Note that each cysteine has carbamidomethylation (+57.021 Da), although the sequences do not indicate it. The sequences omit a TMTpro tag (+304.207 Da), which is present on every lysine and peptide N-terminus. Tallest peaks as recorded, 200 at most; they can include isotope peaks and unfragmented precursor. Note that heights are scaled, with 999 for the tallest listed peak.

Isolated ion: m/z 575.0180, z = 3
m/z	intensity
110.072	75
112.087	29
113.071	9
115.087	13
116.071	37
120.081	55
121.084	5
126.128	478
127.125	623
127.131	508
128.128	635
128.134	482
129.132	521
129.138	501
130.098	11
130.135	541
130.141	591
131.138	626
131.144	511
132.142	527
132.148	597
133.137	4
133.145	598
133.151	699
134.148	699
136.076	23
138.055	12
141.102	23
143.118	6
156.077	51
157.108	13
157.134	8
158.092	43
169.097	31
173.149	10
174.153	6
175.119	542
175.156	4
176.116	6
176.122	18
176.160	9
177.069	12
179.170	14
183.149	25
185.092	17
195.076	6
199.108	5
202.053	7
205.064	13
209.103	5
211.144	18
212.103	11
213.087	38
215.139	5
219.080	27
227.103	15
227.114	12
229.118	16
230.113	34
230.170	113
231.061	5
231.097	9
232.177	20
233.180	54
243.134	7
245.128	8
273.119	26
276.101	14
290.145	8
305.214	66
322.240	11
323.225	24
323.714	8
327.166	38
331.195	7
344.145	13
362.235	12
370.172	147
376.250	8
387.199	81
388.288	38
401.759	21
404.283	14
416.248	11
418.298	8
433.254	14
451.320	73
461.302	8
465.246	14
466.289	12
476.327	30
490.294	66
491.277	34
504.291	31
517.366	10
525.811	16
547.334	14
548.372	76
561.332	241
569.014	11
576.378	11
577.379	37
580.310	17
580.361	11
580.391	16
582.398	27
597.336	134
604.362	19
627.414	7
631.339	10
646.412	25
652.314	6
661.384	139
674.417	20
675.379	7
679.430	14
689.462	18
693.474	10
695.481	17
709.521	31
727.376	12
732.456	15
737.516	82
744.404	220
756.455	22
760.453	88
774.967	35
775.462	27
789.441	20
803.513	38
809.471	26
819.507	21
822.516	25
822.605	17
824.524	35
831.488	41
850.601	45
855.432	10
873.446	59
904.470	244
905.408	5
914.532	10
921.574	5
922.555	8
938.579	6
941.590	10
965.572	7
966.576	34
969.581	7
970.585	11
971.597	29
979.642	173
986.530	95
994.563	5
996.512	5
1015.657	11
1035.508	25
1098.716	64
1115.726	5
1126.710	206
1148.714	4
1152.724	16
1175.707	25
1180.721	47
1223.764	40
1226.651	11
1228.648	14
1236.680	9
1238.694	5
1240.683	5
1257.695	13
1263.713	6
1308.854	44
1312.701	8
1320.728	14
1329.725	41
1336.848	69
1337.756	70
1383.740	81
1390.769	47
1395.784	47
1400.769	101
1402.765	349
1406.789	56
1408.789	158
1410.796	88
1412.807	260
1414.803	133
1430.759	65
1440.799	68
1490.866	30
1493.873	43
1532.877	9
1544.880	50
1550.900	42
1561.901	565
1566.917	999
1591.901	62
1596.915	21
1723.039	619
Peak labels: 112.087: imm(R-NH3), 120.081: imm(F), 121.084: imm(F) M+1, 126.128: tag reporter, 127.125: tag reporter, 127.131: tag reporter, 128.128: tag reporter, 128.134: tag reporter, 129.132: tag reporter, 129.138: tag reporter, 130.135: tag reporter, 130.141: tag reporter, 131.138: tag reporter, 131.144: tag reporter, 132.142: tag reporter, 132.148: tag reporter, 133.137: tag reporter, 133.145: tag reporter, 133.151: tag reporter, 134.148: tag reporter, 157.108: y1-H2O, 158.092: y1-NH3, 175.119: y1, 176.122: y1 M+1, 273.119: y2-NH3, 290.145: y2, 305.214: cleaved tag, 370.172: y3-NH3, 387.199: y3, 569.014: prec-H2O³⁺, 580.310: y5-NH3, 597.336: y5, 709.521: a1, 727.376: y6-NH3, 737.516: b1, 744.404: y6, 774.967: b8²⁺, 775.462: b8²⁺ M+1, 822.605: a2, 850.601: b2, 855.432: y7-H2O, 873.446: y7, 979.642: b3, 986.530: y8, 1098.716: a4, 1126.710: b4, 1223.764: b5, 1308.854: a6, 1336.848: b6, 1723.039: prec
Top hit: KIEFPLPDR - 99%
Modified residues: only the fixed ones | Chemical formula: C68[13C]14H133N15[15N]4O20 | Monoisotopic mass: 1722.0325 Da | Precursor error: -0.2 ppm | Matched intensity: 66% | Backbone bonds with an ion: 8 of 8 | From protein: 26S proteasome regulatory subunit 6B (PSMC4, A0A9F2R0A0) | Measured neutral mass: 1722.032 Da

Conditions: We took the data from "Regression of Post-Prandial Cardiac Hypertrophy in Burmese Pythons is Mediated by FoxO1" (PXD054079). Sampled organism(s): Python bivittatus. Recorded for this sample: material: heart ventricle tissue; mixed: pooled feeding timepoints (TMT multiplex). Protease: trypsin. Measurements were performed with Q Exactive HF-X as the instrument. Peaks come from MaxQuant's processed lists, in which most multiply charged fragments are given as 1+.